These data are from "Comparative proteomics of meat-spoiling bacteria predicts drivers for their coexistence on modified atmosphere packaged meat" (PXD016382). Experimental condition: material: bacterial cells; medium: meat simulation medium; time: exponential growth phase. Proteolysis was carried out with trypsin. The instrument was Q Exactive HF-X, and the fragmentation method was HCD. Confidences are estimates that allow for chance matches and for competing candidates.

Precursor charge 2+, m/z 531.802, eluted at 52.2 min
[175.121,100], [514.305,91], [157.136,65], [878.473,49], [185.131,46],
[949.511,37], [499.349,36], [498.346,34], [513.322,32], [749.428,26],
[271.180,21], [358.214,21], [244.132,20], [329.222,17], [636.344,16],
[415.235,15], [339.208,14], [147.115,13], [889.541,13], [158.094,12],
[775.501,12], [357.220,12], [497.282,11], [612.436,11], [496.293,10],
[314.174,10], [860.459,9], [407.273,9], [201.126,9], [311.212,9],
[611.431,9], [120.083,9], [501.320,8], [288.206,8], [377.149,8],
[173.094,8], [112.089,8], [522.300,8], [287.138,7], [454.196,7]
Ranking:
#1 LAELNDFIK - 0.99
PTMs: none
Formula: C49H79N11O15
Bonds covered: 7 of 8
From protein: Metal ABC transporter substrate-binding protein (RAK27_03915, A0AAW9JWB4)
Taxon: Carnobacterium maltaromaticum
Precursor neutral mass: 1061.589 Da
Residues whose order the peaks leave open: F7-I8
Identified fragments:
imm F 120.083
y1 147.115
a2 157.136
b2 185.131
b3 314.174
internal-NDF 377.149
y3 407.273
y4 522.300
y5 636.344
y6 749.428
y7-H2O 860.459
y7 878.473
y8 949.511